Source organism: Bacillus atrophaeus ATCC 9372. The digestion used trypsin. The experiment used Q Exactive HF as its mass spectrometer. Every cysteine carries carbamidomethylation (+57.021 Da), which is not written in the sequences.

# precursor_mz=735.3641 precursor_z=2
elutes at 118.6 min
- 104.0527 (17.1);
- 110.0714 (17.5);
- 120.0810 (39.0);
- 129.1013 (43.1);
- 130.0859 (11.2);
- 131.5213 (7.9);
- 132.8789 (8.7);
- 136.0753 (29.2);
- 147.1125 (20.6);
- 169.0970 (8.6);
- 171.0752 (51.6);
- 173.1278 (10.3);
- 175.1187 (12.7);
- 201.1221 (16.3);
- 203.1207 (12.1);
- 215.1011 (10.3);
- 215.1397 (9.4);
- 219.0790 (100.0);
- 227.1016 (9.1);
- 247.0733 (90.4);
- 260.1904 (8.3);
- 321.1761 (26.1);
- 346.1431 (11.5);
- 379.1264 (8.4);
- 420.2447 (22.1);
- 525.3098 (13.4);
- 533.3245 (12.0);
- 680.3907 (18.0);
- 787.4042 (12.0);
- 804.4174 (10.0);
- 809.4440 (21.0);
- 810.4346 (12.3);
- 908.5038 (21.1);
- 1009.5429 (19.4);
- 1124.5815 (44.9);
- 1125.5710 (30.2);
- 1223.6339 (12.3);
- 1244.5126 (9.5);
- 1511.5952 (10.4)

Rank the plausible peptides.
DMVDTVEFLVSSK [firm]

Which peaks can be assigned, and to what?
104.0527 -> imm(M); 120.0810 -> imm(F); 129.1013 -> y1-H2O; 130.0859 -> y1-NH3; 147.1125 -> y1; 173.1278 -> TV-CO internal; 201.1221 -> TV internal; 215.1011 -> VD internal; 219.0790 -> a2; 247.0733 -> b2; 321.1761 -> y3; 346.1431 -> b3; 420.2447 -> y4; 533.3245 -> y5; 680.3907 -> y6; 809.4440 -> y7; 908.5038 -> y8; 1009.5429 -> y9; 1124.5815 -> y10; 1223.6339 -> y11

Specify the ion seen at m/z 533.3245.
m/z 533.3245 is identified as y5, representing the last 5 residues (LVSSK), charge 1+.

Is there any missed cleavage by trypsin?
None.